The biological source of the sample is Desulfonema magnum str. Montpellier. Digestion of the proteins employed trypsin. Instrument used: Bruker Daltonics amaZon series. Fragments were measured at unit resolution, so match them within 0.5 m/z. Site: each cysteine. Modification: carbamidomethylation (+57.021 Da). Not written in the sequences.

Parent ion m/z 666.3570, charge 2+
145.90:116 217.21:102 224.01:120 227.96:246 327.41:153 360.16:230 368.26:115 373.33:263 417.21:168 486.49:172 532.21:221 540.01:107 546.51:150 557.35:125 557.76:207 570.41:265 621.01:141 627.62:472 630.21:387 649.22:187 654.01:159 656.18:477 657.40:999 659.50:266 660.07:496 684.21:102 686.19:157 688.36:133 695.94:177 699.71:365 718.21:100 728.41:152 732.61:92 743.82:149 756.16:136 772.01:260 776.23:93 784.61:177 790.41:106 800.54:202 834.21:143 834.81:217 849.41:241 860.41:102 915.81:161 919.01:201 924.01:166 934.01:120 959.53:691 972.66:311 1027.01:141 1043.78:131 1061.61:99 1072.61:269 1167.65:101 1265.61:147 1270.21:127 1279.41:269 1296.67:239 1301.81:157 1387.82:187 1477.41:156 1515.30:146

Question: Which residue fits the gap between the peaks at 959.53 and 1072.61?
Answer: The match is leucine or isoleucine (L/I): gap 113.08, residue mass 113.08.

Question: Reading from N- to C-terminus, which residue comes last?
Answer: Lysine, i.e. K.

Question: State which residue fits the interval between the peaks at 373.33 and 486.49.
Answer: A residue mass of 113.08, that of leucine or isoleucine (L/I), matches the observed gap of 113.16.

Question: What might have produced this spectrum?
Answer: GCAAGDTAAAIILK
Probability correct: 0.99

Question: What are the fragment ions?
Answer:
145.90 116 ?
217.21 102 ?
224.01 120 ?
227.96 246 ?
327.41 153 ?
360.16 230 b4
368.26 115 ?
373.33 263 y3
417.21 168 b5
486.49 172 y4
532.21 221 b6
540.01 107 ?
546.51 150 ?
557.35 125 y5
557.76 207 ?
570.41 265 ?
621.01 141 ?
627.62 472 ?
630.21 387 ?
649.22 187 ?
654.01 159 ?
656.18 477 ?
657.40 999 precursor-H2O²⁺
659.50 266 ?
660.07 496 ?
684.21 102 ?
686.19 157 ?
688.36 133 ?
695.94 177 ?
699.71 365 y7
718.21 100 ?
728.41 152 ?
732.61 92 ?
743.82 149 ?
756.16 136 ?
772.01 260 ?
776.23 93 ?
784.61 177 ?
790.41 106 ?
800.54 202 y8
834.21 143 ?
834.81 217 ?
849.41 241 ?
860.41 102 ?
915.81 161 ?
919.01 201 ?
924.01 166 ?
934.01 120 ?
959.53 691 b11
972.66 311 y10
1027.01 141 ?
1043.78 131 y11
1061.61 99 ?
1072.61 269 b12
1167.65 101 b13-H2O
1265.61 147 ?
1270.21 127 ?
1279.41 269 ?
1296.67 239 ?
1301.81 157 ?
1387.82 187 ?
1477.41 156 ?
1515.30 146 ?

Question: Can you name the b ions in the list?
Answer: b4, b5, b6, b11 and b12.

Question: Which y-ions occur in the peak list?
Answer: y3, y4, y5, y7, y8, y10 and y11.

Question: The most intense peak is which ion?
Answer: m/z 657.40 corresponds to precursor-H2O²⁺, i.e. the whole peptide after loss of water.